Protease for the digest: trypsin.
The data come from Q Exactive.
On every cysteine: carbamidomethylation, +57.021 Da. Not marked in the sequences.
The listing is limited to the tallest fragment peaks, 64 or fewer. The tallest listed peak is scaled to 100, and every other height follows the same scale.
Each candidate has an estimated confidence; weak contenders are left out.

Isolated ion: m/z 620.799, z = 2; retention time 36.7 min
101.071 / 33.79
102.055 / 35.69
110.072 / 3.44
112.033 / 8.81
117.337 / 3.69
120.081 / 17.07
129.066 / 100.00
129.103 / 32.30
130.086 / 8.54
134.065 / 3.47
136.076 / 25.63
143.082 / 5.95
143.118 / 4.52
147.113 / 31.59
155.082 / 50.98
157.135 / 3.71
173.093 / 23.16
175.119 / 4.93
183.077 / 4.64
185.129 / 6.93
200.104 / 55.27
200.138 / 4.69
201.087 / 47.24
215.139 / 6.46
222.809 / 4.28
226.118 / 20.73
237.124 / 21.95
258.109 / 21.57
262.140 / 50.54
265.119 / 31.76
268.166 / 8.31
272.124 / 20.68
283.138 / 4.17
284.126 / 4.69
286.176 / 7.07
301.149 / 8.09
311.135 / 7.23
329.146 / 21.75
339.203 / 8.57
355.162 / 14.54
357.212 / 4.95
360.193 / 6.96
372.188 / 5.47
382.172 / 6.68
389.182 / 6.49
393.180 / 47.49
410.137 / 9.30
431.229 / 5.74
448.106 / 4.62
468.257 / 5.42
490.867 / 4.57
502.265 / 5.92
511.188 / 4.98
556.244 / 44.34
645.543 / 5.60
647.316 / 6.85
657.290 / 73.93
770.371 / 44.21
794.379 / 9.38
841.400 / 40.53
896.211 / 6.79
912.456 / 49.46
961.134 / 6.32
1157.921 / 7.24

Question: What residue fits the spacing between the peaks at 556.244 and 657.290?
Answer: The gap is 101.046, which matches threonine (T), residue mass 101.048.

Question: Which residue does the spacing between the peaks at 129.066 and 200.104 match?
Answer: The match is alanine (A): gap 71.038, residue mass 71.037.

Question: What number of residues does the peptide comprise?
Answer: A total of 12 residues.

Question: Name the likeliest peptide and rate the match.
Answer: AGAEAAITYMDK
Assignment confidence: secure, 99%

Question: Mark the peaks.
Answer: 101.071 = a2 | 102.055 = immonium E | 129.066 = b2 | 129.103 = y1-H2O | 130.086 = y1-NH3 | 136.076 = immonium Y | 143.082 = AA internal | 147.113 = y1 | 157.135 = AI-CO internal | 173.093 = AE-CO internal | 183.077 = AE-H2O internal | 185.129 = AI internal | 200.104 = b3 | 201.087 = AE internal | 215.139 = IT internal | 237.124 = TY-CO internal | 258.109 = GAE internal | 262.140 = y2 | 265.119 = TY internal | 268.166 = AIT-H2O internal | 272.124 = AEA internal | 286.176 = AIT internal | 301.149 = a4 | 311.135 = b4-H2O | 329.146 = b4 | 357.212 = AAIT internal | 382.172 = b5-H2O | 393.180 = y3 | 410.137 = YMD internal | 511.188 = TYMD internal | 556.244 = y4 | 657.290 = y5 | 770.371 = y6 | 841.400 = y7 | 912.456 = y8

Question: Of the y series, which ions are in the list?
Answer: y1, y2, y3, y4, y5, y6, y7 and y8.

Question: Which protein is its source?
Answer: Na(+)-translocating NADH-quinone reductase subunit C (nqrC, S5ZZH2, Treponema pedis), residues 171 to 182.